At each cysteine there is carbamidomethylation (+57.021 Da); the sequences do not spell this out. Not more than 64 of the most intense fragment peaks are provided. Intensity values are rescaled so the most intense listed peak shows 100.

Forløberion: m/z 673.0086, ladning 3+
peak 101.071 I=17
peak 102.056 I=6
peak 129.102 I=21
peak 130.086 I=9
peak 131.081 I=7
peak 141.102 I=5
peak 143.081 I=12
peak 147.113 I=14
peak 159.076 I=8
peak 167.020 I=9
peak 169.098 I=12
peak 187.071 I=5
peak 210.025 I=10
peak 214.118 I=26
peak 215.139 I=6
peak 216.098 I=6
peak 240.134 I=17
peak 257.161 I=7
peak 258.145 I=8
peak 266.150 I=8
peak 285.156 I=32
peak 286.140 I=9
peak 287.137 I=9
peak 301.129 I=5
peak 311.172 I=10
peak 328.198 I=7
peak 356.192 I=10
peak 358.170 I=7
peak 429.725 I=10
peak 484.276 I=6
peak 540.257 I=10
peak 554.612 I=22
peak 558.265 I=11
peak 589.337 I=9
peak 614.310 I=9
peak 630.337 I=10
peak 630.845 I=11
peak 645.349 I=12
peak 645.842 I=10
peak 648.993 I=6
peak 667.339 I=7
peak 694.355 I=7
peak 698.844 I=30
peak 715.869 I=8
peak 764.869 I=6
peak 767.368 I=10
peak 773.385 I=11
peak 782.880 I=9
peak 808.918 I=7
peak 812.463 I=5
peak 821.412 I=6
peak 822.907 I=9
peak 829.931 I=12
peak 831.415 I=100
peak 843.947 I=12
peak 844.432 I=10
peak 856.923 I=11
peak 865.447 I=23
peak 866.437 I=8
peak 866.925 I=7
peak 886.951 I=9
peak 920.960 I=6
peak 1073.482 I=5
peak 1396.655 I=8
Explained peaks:
147.113: y1
589.337: y5
429.725: y8++
698.844: y14++
831.415: y17++
866.925: y18++
143.081: b2
214.118: b3
285.156: b4
356.192: b5
129.102: y1-H2O
130.086: y1-NH3
257.161: y2-H2O
258.145: y2-NH3
822.907: y17-NH3++
328.198: a5
216.098: internal GAS
240.134: internal AAP
266.150: internal APP
311.172: internal AAAP
101.071: immonium Q
102.056: immonium E
Peptide call: AAAAAPPAPPEGASPGDSARQK
Confidence: 0.90
PTMs: none
Elemental formula: C85H137N27O30
Theoretical neutral mass: 2016.0025 Da
Precursor mass error: +0.7 ppm
Explained intensity: 50%
Backbone bonds with an ion: 8 of 21
Peptide ends: one end was not made by the enzyme

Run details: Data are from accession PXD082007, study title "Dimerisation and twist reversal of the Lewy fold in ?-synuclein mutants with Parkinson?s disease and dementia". organism=Homo sapiens. The sample: material: brain; extract: sarkosyl-insoluble fraction; clinical group: Parkinson's disease; method: label-free LC-MS/MS, Q Exactive Plus. Protein cleavage by trypsin. Fragmentation technique: HCD.